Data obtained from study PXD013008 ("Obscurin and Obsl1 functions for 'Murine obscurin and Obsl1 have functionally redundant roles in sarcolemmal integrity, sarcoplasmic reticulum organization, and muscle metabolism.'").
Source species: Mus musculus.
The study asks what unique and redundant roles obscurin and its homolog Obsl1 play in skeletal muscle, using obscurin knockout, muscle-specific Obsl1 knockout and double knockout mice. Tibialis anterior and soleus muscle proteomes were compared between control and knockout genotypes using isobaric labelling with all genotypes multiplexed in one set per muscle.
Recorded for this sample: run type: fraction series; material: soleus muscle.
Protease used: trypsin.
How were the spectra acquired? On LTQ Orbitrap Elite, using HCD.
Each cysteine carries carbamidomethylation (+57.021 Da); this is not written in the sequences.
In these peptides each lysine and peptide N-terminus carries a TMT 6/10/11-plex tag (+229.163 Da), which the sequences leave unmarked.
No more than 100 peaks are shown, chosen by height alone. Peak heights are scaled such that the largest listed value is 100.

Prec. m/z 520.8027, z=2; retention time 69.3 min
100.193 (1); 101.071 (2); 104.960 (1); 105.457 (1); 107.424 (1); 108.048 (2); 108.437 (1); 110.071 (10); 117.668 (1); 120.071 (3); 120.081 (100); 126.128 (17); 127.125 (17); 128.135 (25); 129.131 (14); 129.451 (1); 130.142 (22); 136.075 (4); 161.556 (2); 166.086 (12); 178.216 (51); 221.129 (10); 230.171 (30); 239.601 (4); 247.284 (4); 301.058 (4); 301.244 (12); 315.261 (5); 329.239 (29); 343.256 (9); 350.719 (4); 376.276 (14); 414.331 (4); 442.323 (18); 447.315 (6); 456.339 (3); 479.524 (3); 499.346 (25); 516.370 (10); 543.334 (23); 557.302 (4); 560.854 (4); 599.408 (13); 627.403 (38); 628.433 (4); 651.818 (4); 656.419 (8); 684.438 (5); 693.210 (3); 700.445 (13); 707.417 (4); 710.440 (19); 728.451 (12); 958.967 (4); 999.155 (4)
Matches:
1) VLGQTFF | secure, 98%
Modified residues: only the fixed ones
Formula: C48[13C]4H78N9[15N]O12
Calculated monoisotopic mass: 1039.5905 Da
Mass error: +0.3 ppm
Explained intensity: 64%
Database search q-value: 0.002
From protein: Wolframin (Wfs1, P56695)
Residues: 485-491
Observed mass: 1039.591 Da
Peptide ends: one end was not made by the enzyme
Order not fixed by the main ion series: none
Fragment ions: imm F (120.081), b4 (627.403), cleaved tag (230.171), b1 (329.239), b3 (499.346), tag reporter (128.135), tag reporter (130.142), b5-H2O (710.440), b2 (442.323), tag reporter (127.125), tag reporter (126.128), tag reporter (129.131), a4 (599.408), a1 (301.244), y1 (166.086), b5 (728.451), a2 (414.331), imm Q (101.071)